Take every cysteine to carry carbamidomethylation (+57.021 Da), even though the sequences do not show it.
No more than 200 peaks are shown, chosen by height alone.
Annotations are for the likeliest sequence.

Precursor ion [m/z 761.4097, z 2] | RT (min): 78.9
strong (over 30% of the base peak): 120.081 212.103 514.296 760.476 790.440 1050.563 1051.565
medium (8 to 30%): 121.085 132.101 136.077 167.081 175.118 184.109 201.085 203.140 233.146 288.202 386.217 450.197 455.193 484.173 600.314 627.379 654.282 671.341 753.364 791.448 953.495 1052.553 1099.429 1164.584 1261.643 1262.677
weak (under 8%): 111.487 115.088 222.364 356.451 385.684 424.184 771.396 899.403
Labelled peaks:
y1 +R	175.12
y2 +L	288.20
y4 +PE	514.30
y5 +L	627.38
y6 +Y	790.44
y7 +Y	953.50
y8 +P	1050.56
y9 +N	1164.58
y10 +P	1261.64
int. PN-CO	184.11
int. PN	212.10
int. PYY	424.18
F immonium	120.08
Y immonium	136.08
F immonium M+1	121.09
y6 M+1	791.45
y8 M+1	1051.57
ID: FLPNPYYLPELR
Certainty: 0.99
PTMs: none | Chemical formula: C75H108N16O18 | Calculated mass: 1520.8028 Da | Share of listed intensity explained: 64% | Cleavages seen: 9 of 11 | Protein match: Nucleotide-binding protein SP_1566 (SP_1566, Q97PN7) | Measured neutral mass: 1520.805 Da | Residues whose order the peaks leave open: F1-L2, P9-E10

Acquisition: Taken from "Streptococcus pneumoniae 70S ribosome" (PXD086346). The sample was taken from Streptococcus pneumoniae TIGR4. The study checks for ribosomal protein bL27 and its N-terminal processing in purified 70S ribosomes of Streptococcus pneumoniae. Ribosomes from wild-type TIGR4 are compared with those from a TIGR4 mutant lacking the Prp protease, one run each. Proteins were digested with trypsin. Spectra were acquired on Q Exactive HF.